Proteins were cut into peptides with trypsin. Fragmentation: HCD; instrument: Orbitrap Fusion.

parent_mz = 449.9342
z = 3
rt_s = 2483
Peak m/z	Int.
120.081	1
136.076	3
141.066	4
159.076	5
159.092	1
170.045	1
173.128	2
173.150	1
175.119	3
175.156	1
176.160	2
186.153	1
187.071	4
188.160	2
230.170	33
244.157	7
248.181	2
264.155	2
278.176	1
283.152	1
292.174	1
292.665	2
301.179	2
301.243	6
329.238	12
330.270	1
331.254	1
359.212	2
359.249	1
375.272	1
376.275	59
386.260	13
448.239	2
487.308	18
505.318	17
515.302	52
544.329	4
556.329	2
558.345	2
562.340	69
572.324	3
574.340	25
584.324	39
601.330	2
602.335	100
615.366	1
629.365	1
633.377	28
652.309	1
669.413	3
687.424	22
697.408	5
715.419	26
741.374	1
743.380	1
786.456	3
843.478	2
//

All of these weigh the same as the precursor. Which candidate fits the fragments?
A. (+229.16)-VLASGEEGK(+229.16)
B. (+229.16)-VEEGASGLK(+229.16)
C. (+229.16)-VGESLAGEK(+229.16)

Best fit: C

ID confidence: almost certain
Peak assignments: y1 at 376.275 | y2 at 505.318 | y3 at 562.340 | y4 at 633.377 | b1 at 329.238 | b2 at 386.260 | b3 at 515.302 | b4 at 602.335 | b5 at 715.419 | b6 at 786.456 | b7 at 843.478 | y1-NH3 at 359.249 | y2-H2O^2 at 244.157 | y3-H2O at 544.329 | y4-H2O at 615.366 | b4-H2O at 584.324 | b5-H2O at 697.408 | a1 at 301.243 | a3 at 487.308 | a4 at 574.340 | a5 at 687.424 | int GE-CO at 159.076 | int GE at 187.071 | tag ion at 230.170